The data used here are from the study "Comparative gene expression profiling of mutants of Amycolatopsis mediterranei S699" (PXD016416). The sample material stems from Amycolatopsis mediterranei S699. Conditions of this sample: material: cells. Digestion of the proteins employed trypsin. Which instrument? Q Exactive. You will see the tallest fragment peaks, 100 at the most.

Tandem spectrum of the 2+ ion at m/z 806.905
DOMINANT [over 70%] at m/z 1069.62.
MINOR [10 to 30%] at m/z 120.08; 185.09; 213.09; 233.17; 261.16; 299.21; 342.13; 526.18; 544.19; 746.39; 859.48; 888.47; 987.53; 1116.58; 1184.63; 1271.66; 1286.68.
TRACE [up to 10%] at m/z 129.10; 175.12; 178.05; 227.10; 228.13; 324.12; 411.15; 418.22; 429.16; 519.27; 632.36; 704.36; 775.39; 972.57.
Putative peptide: DPESDPLLNLTGWR
How sure: high
Monoisotopic mass: 1611.7893 Da
Explained intensity: 65%
From protein: Condensation domain-containing protein involved in non-ribosomal peptide synthesis (RAM_31965, A0A9R0P1Z3)
Observed mass: 1611.795 Da
Interpreted peaks: {"y(1)": 175.12, "a(2)": 185.09, "b(2)": 213.09, "internal PE": 227.10, "b(3)-H2O": 324.12, "b(3)": 342.13, "b(4)-H2O": 411.15, "y(3)": 418.22, "b(4)": 429.16, "y(4)": 519.27, "b(5)-H2O": 526.18, "b(5)": 544.19, "y(5)": 632.36, "y(6)": 746.39, "y(7)": 859.48, "y(8)": 972.57, "y(9)": 1069.62, "y(10)": 1184.63, "y(11)": 1271.66}
Probable co-eluting peptide: LGGVGLEVLAEEVATR, charge 2, m/z 806.95; its peaks: b(3) 228.13, y(7) 775.39, y(8) 888.47, y(10) 1116.58